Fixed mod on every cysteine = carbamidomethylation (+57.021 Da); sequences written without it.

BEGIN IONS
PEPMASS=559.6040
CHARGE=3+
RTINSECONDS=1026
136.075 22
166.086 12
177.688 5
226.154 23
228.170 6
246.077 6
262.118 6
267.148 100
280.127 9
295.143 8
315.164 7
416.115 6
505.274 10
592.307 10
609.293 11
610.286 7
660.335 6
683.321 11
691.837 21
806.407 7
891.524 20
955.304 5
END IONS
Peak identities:
y(1) +F	166.09
y(2) +N	280.13
y(4) +PK	505.27
y(5) +S	592.31
y(7) +VD	806.41
y(12)²⁺	691.84
b(2) +FF	295.14
y(2)-H2O	262.12
y(12)-NH3²⁺	683.32
a(2)	267.15
internal-PK	226.15
internal-KV	228.17
immonium Y	136.08
Ranked matches:
1. FFNGNYKVDSPKNF: probable, 90%
Modified residues: none | Elemental formula: C79H109N19O22 | Explained intensity: 77% | Bond coverage: 6 of 13 | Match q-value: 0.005 | From protein: ADAMTS-like protein 2 (Adamtsl2, Q7TSK7) | Protein positions: 264-277 | Organism: Mus musculus | Neutral mass: 1675.790 Da

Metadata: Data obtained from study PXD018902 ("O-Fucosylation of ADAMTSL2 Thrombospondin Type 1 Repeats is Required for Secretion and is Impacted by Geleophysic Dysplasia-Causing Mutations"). The sample material stems from Mus musculus. Proteins were subjected to digestion with chymotrypsin. Fragmentation by HCD; spectra measured on Q Exactive.